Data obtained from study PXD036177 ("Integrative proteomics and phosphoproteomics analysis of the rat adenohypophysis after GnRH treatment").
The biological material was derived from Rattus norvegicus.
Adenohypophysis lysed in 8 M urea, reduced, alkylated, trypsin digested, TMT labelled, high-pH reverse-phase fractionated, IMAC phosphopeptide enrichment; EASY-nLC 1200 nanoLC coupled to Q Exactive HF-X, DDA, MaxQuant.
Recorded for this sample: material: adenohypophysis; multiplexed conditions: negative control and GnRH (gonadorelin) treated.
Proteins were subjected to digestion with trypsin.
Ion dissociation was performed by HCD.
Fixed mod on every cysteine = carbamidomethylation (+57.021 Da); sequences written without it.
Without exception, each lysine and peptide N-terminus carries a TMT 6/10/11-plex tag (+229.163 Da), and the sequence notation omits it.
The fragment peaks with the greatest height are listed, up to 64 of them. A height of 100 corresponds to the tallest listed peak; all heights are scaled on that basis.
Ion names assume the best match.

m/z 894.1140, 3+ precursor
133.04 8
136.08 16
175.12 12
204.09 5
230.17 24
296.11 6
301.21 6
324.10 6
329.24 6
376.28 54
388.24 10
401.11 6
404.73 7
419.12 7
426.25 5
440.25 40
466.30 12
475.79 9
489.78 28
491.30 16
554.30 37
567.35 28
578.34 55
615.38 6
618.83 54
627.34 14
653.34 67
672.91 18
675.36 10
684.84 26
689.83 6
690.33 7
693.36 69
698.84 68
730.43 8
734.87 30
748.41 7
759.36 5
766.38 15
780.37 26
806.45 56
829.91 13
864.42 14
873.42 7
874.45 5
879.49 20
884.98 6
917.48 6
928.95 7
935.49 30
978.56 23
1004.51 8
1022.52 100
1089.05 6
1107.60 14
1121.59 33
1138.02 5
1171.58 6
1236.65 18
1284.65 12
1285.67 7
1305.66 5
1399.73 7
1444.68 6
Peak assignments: 133.04 = C(cam) immonium; 136.08 = Y immonium; 230.17 = tag ion; 296.11 = internal-CY-CO; 324.10 = internal-CY; 329.24 = b(1); 376.28 = y(1); 401.11 = internal-EEC-H2O; 404.73 = b(6)(2+); 419.12 = internal-EEC; 440.25 = b(7)(2+); 466.30 = b(2); 489.78 = b(8)(2+); 491.30 = y(2); 554.30 = b(9)(2+); 567.35 = b(3); 578.34 = y(3); 618.83 = b(10)(2+); 689.83 = b(11)-H2O(2+); 690.33 = b(11)-H2O(2+)+i; 693.36 = y(4); 698.84 = b(11)(2+); 780.37 = b(12)(2+); 806.45 = y(5); 829.91 = b(13)(2+); 864.42 = b(14)-H2O(2+); 873.42 = b(14)(2+); 879.49 = b(7); 917.48 = y(6)-H2O; 928.95 = b(15)-H2O(2+); 935.49 = y(6); 978.56 = b(8); 1004.51 = y(7)-H2O; 1022.52 = y(7); 1107.60 = b(9); 1121.59 = y(8); 1236.65 = b(10); 1284.65 = y(9); 1444.68 = y(10)
Proposed peptide: VHTPSGAVEECYVSELDSDK (prob. 99%)
Modifications: only the fixed ones | Theoretical neutral mass: 2679.3104 Da | Cleavages seen: 17 of 19 | Order taken from the database: P4-G6